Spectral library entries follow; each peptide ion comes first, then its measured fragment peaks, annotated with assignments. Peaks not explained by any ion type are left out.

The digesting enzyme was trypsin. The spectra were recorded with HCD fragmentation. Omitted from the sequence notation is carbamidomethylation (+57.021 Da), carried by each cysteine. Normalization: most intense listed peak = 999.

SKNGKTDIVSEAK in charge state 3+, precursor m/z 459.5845
[147.1127] 667 y1+
[186.1232] 193 int(GK)
[198.1220] 164 b2-H2O+
[201.1236] 232 y2-NH3+
[216.1342] 384 b2+
[217.0821] 260 int(TD)
[218.1494] 999 y2+
[329.1848] 163 y3-H2O+
[366.1893] 251 b7++
[434.2239] 790 y4+
[453.9104] 160 precursor-NH3+++
[515.2908] 244 b5+
[533.2919] 613 y5+
[572.8000] 161 y11-NH3++
[581.3089] 374 y11++
[646.3717] 247 y6+
[761.4037] 255 y7+
[862.4582] 484 y8+
Reliability: 0.99

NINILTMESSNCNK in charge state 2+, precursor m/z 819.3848
[200.1391] 999 a2+
[228.1339] 870 b2+
[342.1773] 614 b3+
[421.1930] 164 y3+
[709.2869] 215 y6+
[838.3455] 182 y7+
[969.3750] 317 y8+
[1070.4293] 251 y9+
[1183.5057] 329 y10+
Reliability: 0.99

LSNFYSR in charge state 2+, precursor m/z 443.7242
[112.0876] 36 imm(R-NH3)
[120.0801] 49 imm(F)
[136.0754] 999 imm(Y)
[158.0921] 50 y1-NH3+
[173.1286] 98 a2+
[175.1188] 86 y1+
[183.1133] 55 b2-H2O+
[201.1231] 50 b2+
[262.1518] 40 y2+
[425.2148] 63 y3+
[572.2802] 86 y4+
[686.3271] 134 y5+
[756.3323] 40 y6-NH3+
[773.3522] 195 y6+
Reliability: 0.99

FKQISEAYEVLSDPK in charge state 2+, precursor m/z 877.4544
[226.1530] 133 y2-H2O+
[244.1654] 999 y2+
[276.1688] 408 b2+
[359.1948] 105 y3+
[404.2282] 475 b3+
[446.2319] 107 y4+
[517.3134] 120 b4+
[559.3063] 136 y5+
[950.4738] 114 y8+
[1237.5947] 303 y11+
[1350.6931] 208 y12+
[1478.7239] 205 y13+
[1510.7417] 137 b13+
Reliability: 0.99

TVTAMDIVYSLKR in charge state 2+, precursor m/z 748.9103
[173.0916] 163 int(TA)
[173.1283] 999 a2+
[175.1187] 139 y1+
[201.1231] 418 b2+
[247.0761] 30 int(MD)
[284.1603] 123 b3-H2O+
[302.1703] 180 b3+
[303.2141] 45 y2+
[318.1100] 28 int(AMD)
[328.1859] 37 int(DIV)
[355.1962] 194 b4-H2O+
[373.2051] 78 b4+
[419.1596] 145 int(TAMD)
[459.2289] 30 int(MDIV)
[497.2868] 39 y8++
[503.3305] 117 y4+
[562.8100] 69 y9++
[598.3310] 68 y10++
[648.8547] 98 y11++
[666.3911] 295 y5+
[765.4599] 416 y6+
[878.5400] 345 y7+
[993.5721] 543 y8+
[1124.6077] 444 y9+
[1195.6482] 276 y10+
[1296.6964] 673 y11+
Reliability: 0.99